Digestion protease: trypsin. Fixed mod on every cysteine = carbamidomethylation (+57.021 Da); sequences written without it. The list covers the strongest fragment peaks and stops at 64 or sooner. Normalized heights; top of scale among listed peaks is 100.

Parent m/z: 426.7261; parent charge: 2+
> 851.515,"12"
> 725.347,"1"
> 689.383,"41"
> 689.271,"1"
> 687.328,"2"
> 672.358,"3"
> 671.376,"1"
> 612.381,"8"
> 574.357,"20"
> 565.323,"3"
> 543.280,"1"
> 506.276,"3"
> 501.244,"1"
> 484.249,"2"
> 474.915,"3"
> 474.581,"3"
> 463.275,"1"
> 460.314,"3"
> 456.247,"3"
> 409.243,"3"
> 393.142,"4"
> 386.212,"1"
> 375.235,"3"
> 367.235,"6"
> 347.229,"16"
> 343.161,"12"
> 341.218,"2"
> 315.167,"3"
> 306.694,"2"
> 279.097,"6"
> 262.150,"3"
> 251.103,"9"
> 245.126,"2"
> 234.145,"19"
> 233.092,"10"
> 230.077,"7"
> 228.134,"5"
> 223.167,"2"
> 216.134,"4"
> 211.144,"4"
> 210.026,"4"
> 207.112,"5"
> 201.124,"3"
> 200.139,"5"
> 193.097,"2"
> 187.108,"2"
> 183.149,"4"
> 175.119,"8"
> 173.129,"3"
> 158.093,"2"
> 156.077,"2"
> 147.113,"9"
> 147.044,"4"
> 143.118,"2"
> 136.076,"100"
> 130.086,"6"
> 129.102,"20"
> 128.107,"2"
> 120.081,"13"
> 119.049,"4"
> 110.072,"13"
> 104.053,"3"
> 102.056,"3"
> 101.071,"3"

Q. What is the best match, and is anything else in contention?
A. YDNILSK, 99%

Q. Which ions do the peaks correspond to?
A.
129.10 → y1-H2O
130.09 → y1-NH3
136.08 → immonium Y
147.11 → y1
173.13 → int(LS-CO)
200.14 → int(NI-CO)
201.12 → int(LS)
216.13 → y2-H2O
228.13 → int(NI)
230.08 → int(DN)
234.15 → y2
251.10 → a2
279.10 → b2
341.22 → int(NIL)
343.16 → int(DNI)
347.23 → y3
393.14 → b3
456.25 → int(DNIL)
460.31 → y4
574.36 → y5
671.38 → y6-H2O
672.36 → y6-NH3
689.38 → y6

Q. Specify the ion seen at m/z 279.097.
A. m/z 279.097 is labelled b2, which refers to the first 2 residues (YD), charge 1+.

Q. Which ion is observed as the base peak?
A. m/z 136.076 is labelled immonium Y, which refers to the immonium ion of tyrosine.

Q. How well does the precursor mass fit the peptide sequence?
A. Compared with the calculated m/z (426.7267), the error amounts to -1.4 ppm.